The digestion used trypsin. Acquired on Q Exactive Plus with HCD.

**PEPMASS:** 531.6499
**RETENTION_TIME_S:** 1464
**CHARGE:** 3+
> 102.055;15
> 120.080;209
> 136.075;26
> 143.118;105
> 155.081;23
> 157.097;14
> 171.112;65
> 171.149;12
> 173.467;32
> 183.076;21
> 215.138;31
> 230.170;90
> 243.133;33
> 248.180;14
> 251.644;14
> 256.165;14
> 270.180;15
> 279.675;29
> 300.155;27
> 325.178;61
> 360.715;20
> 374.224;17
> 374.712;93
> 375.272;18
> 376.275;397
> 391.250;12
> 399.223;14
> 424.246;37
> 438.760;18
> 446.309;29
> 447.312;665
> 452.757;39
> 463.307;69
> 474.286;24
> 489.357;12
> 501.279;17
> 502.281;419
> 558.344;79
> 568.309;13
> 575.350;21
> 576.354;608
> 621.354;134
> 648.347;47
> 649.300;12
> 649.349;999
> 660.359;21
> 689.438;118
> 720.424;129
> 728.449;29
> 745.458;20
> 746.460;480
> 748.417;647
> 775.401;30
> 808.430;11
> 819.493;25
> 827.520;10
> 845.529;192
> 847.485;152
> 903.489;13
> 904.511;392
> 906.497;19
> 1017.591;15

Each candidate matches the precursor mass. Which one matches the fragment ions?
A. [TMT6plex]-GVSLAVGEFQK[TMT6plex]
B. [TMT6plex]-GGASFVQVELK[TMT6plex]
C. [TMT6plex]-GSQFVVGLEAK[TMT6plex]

Option C: [TMT6plex]-GSQFVVGLEAK[TMT6plex].

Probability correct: 99%
Peak annotations:
376.275 → y1
447.312 → y2
576.354 → y3
689.438 → y4
746.460 → y5
845.529 → y6
374.224 → b2
502.281 → b3
649.349 → b4
748.417 → b5
847.485 → b6
904.511 → b7
1017.591 → b8
558.344 → y3-H2O
279.675 → y3-H2O++
728.449 → y5-H2O
827.520 → y6-H2O
474.286 → a3
621.354 → a4
720.424 → a5
819.493 → a6
143.118 → internal GL-CO
157.097 → internal VG
171.112 → internal GL
215.138 → internal LE-CO
243.133 → internal LE
256.165 → internal VVG
270.180 → internal VGL
300.155 → internal GLE
399.223 → internal VGLE
102.055 → Imm-E
120.080 → Imm-F
230.170 → intact tag